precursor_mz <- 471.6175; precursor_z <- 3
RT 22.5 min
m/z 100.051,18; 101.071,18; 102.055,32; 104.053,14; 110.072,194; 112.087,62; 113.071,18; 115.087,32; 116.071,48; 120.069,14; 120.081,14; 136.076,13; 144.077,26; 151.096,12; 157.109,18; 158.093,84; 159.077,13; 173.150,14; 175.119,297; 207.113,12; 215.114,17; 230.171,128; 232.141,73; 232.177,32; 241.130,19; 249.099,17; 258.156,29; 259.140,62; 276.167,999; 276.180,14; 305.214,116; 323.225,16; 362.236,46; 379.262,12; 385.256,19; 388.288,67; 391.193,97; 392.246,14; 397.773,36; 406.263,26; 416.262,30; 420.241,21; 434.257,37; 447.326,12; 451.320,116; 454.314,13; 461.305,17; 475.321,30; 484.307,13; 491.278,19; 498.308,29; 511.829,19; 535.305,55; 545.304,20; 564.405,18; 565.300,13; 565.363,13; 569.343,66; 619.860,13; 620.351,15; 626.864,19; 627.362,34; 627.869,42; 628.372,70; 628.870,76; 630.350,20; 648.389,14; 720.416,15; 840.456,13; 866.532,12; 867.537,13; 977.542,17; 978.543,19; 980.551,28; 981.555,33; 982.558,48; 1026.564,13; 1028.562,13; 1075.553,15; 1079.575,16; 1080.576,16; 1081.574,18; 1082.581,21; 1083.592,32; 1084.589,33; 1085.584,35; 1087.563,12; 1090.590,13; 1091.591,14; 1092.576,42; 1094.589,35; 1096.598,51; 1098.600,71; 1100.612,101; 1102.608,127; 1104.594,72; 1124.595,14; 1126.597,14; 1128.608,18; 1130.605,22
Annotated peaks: 175.12 is y1+; 276.17 is y2+; 391.19 is y3+; 362.24 is b1+; 397.77 is b2++; 454.31 is b3++; 511.83 is b4++; 569.34 is b5++; 619.86 is b6++; 157.11 is y1-H2O+; 158.09 is y1-NH3+; 258.16 is y2-H2O+; 259.14 is y2-NH3+; 112.09 is imm R-NH3; 305.21 is intact tag
Hits: {"[+304.2071]-GK[+304.2071]IDDTR": 0.95}
Mods: a TMTpro tag on the N-terminus and a TMTpro tag on K2
Precursor error: +1.9 ppm
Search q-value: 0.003

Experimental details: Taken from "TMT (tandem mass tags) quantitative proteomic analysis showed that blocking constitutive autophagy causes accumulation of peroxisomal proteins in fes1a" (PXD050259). Species of origin: Arabidopsis thaliana. Sample details: material: seedlings; medium: MS solid medium. Digested with trypsin. The mass spectrometer used was Q Exactive HF, with HCD as the fragmentation method.